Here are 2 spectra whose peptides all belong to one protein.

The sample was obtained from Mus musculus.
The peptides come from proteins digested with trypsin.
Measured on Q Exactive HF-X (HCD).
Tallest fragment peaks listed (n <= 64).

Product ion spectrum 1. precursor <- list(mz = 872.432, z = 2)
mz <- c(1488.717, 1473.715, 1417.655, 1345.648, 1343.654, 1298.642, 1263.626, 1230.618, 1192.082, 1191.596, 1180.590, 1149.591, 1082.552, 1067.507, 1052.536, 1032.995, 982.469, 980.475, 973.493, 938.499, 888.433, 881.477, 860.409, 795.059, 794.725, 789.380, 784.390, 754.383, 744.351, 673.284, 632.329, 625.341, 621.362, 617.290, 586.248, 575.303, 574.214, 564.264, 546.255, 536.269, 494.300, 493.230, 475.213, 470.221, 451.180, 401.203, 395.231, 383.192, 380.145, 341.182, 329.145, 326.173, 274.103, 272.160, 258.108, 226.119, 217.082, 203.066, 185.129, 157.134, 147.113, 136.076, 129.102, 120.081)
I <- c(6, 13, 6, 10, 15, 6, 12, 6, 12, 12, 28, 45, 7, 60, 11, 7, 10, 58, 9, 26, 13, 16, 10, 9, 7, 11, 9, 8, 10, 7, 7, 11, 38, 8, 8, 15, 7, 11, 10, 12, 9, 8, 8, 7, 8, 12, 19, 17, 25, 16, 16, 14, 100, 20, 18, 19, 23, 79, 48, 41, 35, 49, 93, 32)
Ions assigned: y1 +K at 147.113, y3 +TF at 395.231, y4 +V at 494.300, y5 +M at 625.341, y6 +E at 754.383, y8 +PE at 980.475, y9 +S at 1067.507, y10 +L at 1180.590, y11 +Y at 1343.654, b2 +LA at 185.129, b3 +S at 272.160, b4 +E at 401.203, b5 +Y at 564.264, y1-H2O at 129.102, b4-H2O at 383.192, b5-H2O at 546.255, a2 at 157.134, a5 at 536.269, int(SEY) at 380.145, int(ASEY) at 451.180, int(SEYL) at 493.230, imm(F) at 120.081, imm(Y) at 136.076
Sequence: LASEYLSPEEMVTFK (prob. 0.99)

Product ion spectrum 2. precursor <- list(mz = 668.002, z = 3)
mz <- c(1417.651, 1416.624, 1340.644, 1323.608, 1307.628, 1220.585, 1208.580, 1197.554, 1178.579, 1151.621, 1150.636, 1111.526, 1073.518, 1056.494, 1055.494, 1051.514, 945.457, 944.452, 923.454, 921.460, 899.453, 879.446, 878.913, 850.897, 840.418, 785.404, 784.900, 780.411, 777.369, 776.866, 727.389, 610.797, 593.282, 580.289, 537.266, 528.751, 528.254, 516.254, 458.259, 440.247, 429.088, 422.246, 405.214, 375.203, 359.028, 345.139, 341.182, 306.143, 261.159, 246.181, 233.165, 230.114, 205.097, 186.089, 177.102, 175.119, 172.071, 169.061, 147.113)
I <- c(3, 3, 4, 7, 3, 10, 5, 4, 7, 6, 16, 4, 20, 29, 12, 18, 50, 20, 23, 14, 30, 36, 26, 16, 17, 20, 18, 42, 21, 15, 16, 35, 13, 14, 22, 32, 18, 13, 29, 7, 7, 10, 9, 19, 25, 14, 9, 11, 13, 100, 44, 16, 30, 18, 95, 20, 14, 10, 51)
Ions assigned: y1 +K at 147.113, y2 +V at 246.181, y4 +PD at 458.259, y8 at 921.460, y12²⁺ at 727.389, y13²⁺ +D at 784.900, y15²⁺ +TQ at 899.453, b2 +GF at 205.097, b3 +T at 306.143, b12 at 1416.624, b15²⁺ +KPD at 878.913, y4-H2O at 440.247, y14-NH3²⁺ at 840.418, a2 at 177.102, int(KPD) at 341.182, int(TQD) at 345.139, int(FKE) at 405.214, y13²⁺ M+1 at 785.404
Sequence: GFTQDFKEKDGYKPDVK (prob. 0.99)

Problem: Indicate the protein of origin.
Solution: U4/U6.U5 tri-snRNP-associated protein 1 (Sart1, Q9Z315).

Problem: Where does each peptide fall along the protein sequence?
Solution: LASEYLSPEEMVTFK (386-400), GFTQDFKEKDGYKPDVK (699-715).

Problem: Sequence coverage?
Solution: 32 of 806 amino acid residues (4%).